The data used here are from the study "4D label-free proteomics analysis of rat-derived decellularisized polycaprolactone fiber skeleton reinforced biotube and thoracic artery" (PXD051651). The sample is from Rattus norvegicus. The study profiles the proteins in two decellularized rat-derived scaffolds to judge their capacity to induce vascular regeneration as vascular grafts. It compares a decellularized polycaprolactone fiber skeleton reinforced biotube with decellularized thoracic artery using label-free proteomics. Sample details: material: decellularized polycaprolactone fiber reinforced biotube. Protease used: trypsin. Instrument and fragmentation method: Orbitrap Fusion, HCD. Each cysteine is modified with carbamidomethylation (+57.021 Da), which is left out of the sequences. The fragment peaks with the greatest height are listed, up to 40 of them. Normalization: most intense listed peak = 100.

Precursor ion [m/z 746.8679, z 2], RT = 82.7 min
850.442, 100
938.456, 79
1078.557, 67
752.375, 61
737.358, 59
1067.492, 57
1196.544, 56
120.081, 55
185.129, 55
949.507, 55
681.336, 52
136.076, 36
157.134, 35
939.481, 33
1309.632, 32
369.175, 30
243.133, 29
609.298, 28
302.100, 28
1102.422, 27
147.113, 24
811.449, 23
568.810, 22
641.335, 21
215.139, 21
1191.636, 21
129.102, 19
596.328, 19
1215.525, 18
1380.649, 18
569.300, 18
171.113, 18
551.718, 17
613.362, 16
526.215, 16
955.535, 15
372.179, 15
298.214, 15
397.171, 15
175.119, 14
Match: EN(+0.98)GLEVLQEAFSR
Estimated confidence: confident, 98%
Modifications: deamidation on N2
Precursor error: +0.5 ppm
Backbone bonds with an ion: 7 of 12
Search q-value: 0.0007
Organism: Rattus norvegicus
Neutral mass: 1491.721 Da
Matched peaks:
m/z 120.081: imm F
m/z 175.119: y1
m/z 302.100: b3
m/z 397.171: b4-H2O
m/z 526.215: b5-H2O
m/z 596.328: y10^2+
m/z 609.298: y5
m/z 737.358: y6
m/z 850.442: y7
m/z 949.507: y8
m/z 1067.492: b10-NH3
m/z 1078.557: y9
m/z 1191.636: y10